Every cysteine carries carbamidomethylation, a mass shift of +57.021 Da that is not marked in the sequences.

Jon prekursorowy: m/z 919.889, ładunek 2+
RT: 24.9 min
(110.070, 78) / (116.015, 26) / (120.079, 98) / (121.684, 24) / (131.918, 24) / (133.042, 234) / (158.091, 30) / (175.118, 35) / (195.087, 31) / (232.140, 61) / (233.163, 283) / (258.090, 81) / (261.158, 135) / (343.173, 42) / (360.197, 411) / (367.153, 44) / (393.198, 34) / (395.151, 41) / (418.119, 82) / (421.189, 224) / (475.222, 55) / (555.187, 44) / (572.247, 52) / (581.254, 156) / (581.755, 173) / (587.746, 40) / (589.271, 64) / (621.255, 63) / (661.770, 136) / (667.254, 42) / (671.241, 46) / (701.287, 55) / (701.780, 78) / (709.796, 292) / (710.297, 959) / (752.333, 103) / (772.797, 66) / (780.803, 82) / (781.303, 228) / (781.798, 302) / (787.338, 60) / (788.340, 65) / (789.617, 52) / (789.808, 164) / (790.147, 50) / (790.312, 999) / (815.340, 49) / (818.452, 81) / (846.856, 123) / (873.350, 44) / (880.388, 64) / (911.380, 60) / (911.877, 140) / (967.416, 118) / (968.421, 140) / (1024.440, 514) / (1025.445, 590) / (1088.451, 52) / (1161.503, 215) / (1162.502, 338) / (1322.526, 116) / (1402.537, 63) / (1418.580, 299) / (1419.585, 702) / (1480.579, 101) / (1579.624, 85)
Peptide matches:
1. FICPCHGSQYNDQGR [near certain, 99%]
Modified residues: only the fixed ones; Backbone bonds with an ion: 12 of 14; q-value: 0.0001; Measured neutral mass: 1837.763 Da
Peak identities: 110.070 (H immonium) | 120.079 (F immonium) | 133.042 (C(cam) immonium) | 158.091 (y1-NH3) | 175.118 (y1) | 232.140 (y2) | 233.163 (a2) | 261.158 (b2) | 343.173 (y3-NH3) | 360.197 (y3) | 393.198 (a3) | 395.151 (internal PCH) | 418.119 (internal CPC) | 421.189 (b3) | 475.222 (y4) | 572.247 (y5-NH3) | 581.254 (y10++) | 581.755 (y10++ 13C) | 589.271 (y5) | 701.287 (y12-NH3++) | 709.796 (y12++) | 752.333 (y6) | 780.803 (y13-H2O++) | 781.303 (y13-NH3++) | 781.798 (y13-NH3++ 13C) | 787.338 (a6) | 789.808 (y13++) | 815.340 (b6) | 880.388 (y7) | 911.380 (precursor-NH3++) | 967.416 (y8) | 968.421 (y8 13C) | 1024.440 (y9) | 1025.445 (y9 13C) | 1161.503 (y10) | 1418.580 (y12)

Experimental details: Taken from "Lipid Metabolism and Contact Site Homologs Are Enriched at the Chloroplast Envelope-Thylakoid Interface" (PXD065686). Source species: Lathyrus oleraceus. The sample: material: chloroplast membrane fraction; extract: sucrose gradient membrane fraction, in-gel tryptic digest. The proteins were cleaved with trypsin. Measured on Orbitrap Eclipse.